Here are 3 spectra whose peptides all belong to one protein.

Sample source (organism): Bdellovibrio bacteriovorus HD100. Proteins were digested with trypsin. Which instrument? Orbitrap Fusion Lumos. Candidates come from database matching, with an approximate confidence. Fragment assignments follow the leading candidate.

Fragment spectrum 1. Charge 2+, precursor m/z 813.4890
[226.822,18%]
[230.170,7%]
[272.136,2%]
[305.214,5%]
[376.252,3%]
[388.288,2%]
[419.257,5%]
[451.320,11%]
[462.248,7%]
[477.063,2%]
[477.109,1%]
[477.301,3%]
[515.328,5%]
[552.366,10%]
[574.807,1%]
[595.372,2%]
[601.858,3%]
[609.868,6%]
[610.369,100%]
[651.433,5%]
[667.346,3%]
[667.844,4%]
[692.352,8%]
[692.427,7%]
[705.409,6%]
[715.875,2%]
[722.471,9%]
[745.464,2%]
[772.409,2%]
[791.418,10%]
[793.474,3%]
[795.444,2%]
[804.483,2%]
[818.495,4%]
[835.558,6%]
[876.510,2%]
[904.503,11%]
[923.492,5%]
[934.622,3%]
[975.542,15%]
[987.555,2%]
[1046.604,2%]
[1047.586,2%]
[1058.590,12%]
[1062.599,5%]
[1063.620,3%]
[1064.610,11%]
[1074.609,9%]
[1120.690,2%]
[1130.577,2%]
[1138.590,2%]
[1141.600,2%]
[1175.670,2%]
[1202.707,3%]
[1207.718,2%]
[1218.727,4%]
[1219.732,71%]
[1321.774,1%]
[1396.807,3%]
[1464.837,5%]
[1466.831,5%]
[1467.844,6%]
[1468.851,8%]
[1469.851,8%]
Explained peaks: 305.21 (whole tag); 419.26 (b(1)); 451.32 (y(1)); 552.37 (y(2)); 651.43 (y(3)); 692.35 (b(4)); 722.47 (y(4)); 791.42 (b(5)); 804.48 (parent-H2O^2); 835.56 (y(5)); 876.51 (a(6)); 904.50 (b(6)); 934.62 (y(6)); 975.54 (b(7)); 1074.61 (b(8)); 1120.69 (y(8)); 1207.72 (y(9))
Peptide: [TMTpro]-NSGEVLAVTK[TMTpro] 0.99
Looks chimeric with: [TMTpro]-AFREDPQANPLTTPSGK[TMTpro]/3 at m/z 813.11, with 595.37 (y(3)); 692.43 (y(4)); 793.47 (y(5)); 923.49 (b(5))

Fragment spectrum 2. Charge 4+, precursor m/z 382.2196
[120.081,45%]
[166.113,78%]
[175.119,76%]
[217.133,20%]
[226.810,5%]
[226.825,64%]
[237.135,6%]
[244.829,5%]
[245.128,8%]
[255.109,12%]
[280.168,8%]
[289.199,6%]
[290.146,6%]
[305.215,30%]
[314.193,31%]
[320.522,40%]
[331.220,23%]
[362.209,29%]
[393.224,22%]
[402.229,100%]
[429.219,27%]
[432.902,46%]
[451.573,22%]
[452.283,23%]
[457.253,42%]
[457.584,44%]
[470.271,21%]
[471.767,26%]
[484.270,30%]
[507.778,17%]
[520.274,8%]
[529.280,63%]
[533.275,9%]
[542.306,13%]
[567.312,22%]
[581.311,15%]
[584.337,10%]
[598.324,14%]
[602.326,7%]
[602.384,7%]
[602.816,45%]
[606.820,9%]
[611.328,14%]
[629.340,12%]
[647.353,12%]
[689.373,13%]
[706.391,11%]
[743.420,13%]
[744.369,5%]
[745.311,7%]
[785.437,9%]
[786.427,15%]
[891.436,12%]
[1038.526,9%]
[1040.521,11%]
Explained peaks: 120.08 (immonium F); 166.11 (y(2)^2); 175.12 (y(1)); 217.13 (PF-CO internal); 245.13 (PF internal); 280.17 (y(4)^2); 305.22 (whole tag); 314.19 (y(2)-NH3); 320.52 (y(7)^3); 331.22 (y(2)); 362.21 (b(3)^2); 393.22 (y(6)-H2O^2); 402.23 (y(6)^2); 429.22 (y(3)-NH3); 452.28 (b(1)); 471.77 (y(7)-NH3^2); 484.27 (b(5)^2); 529.28 (y(8)-NH3^2); 542.31 (y(4)-NH3); 567.31 (b(2)); 598.32 (b(7)^2); 629.34 (PFIDR internal); 689.37 (y(5)-NH3); 706.39 (y(5)); 785.44 (y(6)-H2O); 786.43 (y(6)-NH3)
Peptide: [TMTpro]-FDRPFIDRR 0.99

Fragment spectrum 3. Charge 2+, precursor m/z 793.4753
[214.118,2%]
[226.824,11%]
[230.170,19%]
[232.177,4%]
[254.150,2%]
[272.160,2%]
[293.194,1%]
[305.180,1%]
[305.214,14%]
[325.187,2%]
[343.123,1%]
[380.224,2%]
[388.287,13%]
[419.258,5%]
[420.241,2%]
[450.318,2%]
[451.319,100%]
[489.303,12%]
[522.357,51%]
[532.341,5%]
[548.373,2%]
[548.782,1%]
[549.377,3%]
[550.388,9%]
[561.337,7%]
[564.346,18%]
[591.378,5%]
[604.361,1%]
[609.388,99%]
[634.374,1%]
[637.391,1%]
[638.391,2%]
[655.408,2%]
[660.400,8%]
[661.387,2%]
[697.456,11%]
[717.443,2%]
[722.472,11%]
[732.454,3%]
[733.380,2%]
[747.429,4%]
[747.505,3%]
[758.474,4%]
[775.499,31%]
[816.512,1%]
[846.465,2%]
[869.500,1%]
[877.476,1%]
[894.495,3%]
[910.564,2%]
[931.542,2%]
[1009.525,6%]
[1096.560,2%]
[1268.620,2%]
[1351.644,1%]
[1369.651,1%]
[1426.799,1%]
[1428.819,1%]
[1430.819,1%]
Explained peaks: 305.21 (whole tag); 420.24 (b(1)); 451.32 (y(1)); 604.36 (b(3)); 655.41 (y(3)); 717.44 (b(4)); 816.51 (b(5)); 869.50 (y(5)); 931.54 (b(6))
Peptide: [TMTpro]-DIALVDGFK[TMTpro] 0.99

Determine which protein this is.
DNA polymerase III polC-type (polC, Q6ML77).

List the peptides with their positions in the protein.
NSGEVLAVTK (76-85), FDRPFIDRR (139-147), DIALVDGFK (286-294).

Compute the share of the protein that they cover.
That is 28 of 295 residues, so 9%.